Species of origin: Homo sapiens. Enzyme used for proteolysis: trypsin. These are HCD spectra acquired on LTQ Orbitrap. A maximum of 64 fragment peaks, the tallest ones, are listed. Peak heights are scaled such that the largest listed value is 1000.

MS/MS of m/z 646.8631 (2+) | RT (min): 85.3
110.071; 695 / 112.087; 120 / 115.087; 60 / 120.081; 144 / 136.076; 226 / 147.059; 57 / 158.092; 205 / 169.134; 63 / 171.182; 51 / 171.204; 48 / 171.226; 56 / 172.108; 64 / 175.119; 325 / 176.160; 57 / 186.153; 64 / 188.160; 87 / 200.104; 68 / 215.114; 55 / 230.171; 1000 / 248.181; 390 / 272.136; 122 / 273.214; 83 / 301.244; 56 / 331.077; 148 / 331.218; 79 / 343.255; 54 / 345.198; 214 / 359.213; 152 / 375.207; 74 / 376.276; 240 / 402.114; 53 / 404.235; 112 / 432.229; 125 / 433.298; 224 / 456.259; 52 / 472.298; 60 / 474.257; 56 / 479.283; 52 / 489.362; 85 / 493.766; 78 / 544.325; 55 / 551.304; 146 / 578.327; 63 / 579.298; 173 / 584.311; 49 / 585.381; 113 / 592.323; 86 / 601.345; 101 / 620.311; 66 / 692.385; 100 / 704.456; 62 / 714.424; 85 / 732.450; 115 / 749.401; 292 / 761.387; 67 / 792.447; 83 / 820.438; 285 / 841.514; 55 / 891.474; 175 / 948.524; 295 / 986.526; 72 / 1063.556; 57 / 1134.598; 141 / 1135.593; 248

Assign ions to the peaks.
y1 +R 175.119
y6 544.325
y7 +G 601.345
y8 +L 714.424
y10 +SF 948.524
b1 +[TMT6plex]-D 345.198
b2 +S 432.229
b3 +F 579.298
b4 +L 692.385
b5 +G 749.401
b6 +A 820.438
b7 +A 891.474
y1-NH3 158.092
y2-NH3 215.114
y3-NH3 272.136
y5-NH3 456.259
y7-NH3 584.311
a2 404.235
a3 551.304
a6 792.447
internal GAA 200.104
immonium R-NH3 112.087
immonium F 120.081
whole tag 230.171

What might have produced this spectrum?
[TMT6plex]-DSFLGAALGGR
Confidence in the match: confident, 99%

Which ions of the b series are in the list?
b1, b2, b3, b4, b5, b6 and b7.